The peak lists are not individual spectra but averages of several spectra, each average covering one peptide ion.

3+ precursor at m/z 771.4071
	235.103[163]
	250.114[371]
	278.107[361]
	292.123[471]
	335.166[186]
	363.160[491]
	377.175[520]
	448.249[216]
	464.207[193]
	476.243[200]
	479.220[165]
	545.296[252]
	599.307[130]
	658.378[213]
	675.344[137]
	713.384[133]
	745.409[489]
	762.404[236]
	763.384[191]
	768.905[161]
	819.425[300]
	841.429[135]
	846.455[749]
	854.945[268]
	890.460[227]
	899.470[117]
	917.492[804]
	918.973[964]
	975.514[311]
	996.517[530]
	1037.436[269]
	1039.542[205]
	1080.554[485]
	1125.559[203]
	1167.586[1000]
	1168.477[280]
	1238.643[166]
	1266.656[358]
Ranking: {"AYGAIGAATAQVLEPHGLIGGSMK": "confident, 99%"}
Calculated mass: 2311.1995 Da
Matched intensity: 49%
Bond coverage: 14 of 23
Order taken from the database: A1-Y2, A10-V12, G17-I19, G20-K24
Assigned peaks:
| m/z | ion |
|---|---|
| 918.97 | y19²⁺ |
| 917.49 | b19²⁺ |
| 996.52 | y10 |
| 363.16 | b4 |
| 292.12 | b3 |
| 819.43 | y16²⁺ |
| 854.95 | y17²⁺ |
| 762.40 | y8 |
| 890.46 | y18²⁺ |
| 448.25 | a5 |
| 1039.54 | y22²⁺ |
| 1125.56 | y11 |
| 476.24 | b5 |
| 335.17 | a4 |
| 1238.64 | y12 |
| 479.22 | y5 |
| 235.10 | b2 |
| 768.91 | y15²⁺ |
| 675.34 | b8 |
| 899.47 | y9 |

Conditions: The sample was sourced from Zea mays. MS/MS fragmentation: CID.